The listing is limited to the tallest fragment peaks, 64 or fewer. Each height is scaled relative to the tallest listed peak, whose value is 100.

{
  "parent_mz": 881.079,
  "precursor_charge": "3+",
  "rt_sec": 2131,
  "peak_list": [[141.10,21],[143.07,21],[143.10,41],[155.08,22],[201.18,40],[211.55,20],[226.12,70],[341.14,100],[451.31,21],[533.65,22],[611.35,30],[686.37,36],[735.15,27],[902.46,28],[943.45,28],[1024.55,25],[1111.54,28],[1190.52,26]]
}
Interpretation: (itraq8)-SFFSEGC(cam)APGADPASNMC(cam)K(itraq8) - 90%
PTMs: an iTRAQ 8-plex tag on the N-terminus, carbamidomethylation on C7, carbamidomethylation on C18 and an iTRAQ 8-plex tag on K19
Theoretical neutral mass: 2640.2232 Da
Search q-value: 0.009
Protein: Serotransferrin (B3VQI2)
Measured neutral mass: 2640.215 Da
Cleavage: one end was not made by the enzyme
Order taken from the database: S1-F3, S4-E5, G6-A8, P9-D12, P13-A14, S15-M17
Fragment annotation:
- y1, 451.31
- y2, 611.35
- y5, 943.45
- y7, 1111.54
- b3, 686.37
- b5, 902.46
- b8, 1190.52
- int APG, 226.12
- int PGAD, 341.14

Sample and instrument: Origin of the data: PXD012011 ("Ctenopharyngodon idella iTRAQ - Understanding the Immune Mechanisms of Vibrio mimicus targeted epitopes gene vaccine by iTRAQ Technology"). The material is from Ctenopharyngodon idella. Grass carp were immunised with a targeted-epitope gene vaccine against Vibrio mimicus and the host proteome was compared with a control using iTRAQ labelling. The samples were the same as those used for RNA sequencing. Digest: trypsin. MS instrument: Q Exactive.